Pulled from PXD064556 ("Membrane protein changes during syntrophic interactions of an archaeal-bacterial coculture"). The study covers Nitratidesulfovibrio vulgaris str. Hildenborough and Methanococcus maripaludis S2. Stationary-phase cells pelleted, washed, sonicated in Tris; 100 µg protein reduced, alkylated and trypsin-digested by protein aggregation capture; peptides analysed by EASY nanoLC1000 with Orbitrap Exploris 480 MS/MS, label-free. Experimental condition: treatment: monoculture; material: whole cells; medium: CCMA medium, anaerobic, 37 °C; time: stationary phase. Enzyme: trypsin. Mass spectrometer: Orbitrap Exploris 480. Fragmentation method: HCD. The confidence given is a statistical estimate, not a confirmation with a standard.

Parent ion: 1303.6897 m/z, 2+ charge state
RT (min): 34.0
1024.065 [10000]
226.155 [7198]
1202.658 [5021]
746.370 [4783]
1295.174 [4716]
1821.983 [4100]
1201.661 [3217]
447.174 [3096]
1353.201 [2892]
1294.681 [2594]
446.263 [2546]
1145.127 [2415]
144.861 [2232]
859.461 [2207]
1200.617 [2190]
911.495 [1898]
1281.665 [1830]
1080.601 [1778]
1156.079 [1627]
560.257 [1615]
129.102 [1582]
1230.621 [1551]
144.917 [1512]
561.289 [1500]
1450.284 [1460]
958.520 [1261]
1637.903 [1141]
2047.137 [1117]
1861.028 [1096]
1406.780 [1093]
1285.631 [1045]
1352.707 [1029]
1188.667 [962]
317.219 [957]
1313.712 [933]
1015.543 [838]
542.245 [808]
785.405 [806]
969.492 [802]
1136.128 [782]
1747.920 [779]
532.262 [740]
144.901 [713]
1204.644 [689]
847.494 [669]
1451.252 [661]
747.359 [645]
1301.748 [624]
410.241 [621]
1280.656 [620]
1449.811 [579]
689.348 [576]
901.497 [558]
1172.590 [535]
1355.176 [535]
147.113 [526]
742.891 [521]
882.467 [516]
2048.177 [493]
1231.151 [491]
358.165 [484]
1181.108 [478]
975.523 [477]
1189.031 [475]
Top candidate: TTDELPKPSPNLINQVIGQDEAVK - very strong
Precursor mass error: +1.9 ppm
Explained intensity: 75%
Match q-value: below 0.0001
Taxon: Methanococcus maripaludis
Stretches of unproven order: P10-L12, N14-Q15
Identified fragments: 129.102 -> y(1)-H2O, 147.113 -> y(1), 226.155 -> internal PK, 317.219 -> y(3), 358.165 -> internal DEL, 410.241 -> internal PKPS, 446.263 -> y(4), 447.174 -> b(4), 532.262 -> a(5), 542.245 -> b(5)-H2O, 560.257 -> b(5), 561.289 -> y(5), 689.348 -> y(6), 746.370 -> y(7), 785.405 -> b(7), 859.461 -> y(8), 882.467 -> b(8), 911.495 -> y(17)(2+), 958.520 -> y(9), 969.492 -> b(9), 975.523 -> y(18)(2+), 1015.543 -> y(19)-NH3(2+), 1024.065 -> y(19)(2+), 1080.601 -> y(20)(2+), 1136.128 -> y(21)-H2O(2+), 1145.127 -> y(21)(2+), 1172.590 -> b(22)-NH3(2+), 1181.108 -> b(22)(2+), 1200.617 -> y(11), 1202.658 -> y(22)(2+), 1230.621 -> b(23)(2+), 1294.681 -> prec-H2O(2+), 1295.174 -> prec-NH3(2+), 1313.712 -> y(12), 1406.780 -> b(13), 1637.903 -> y(15), 1747.920 -> b(16), 1821.983 -> y(17), 1861.028 -> b(17), 2047.137 -> y(19)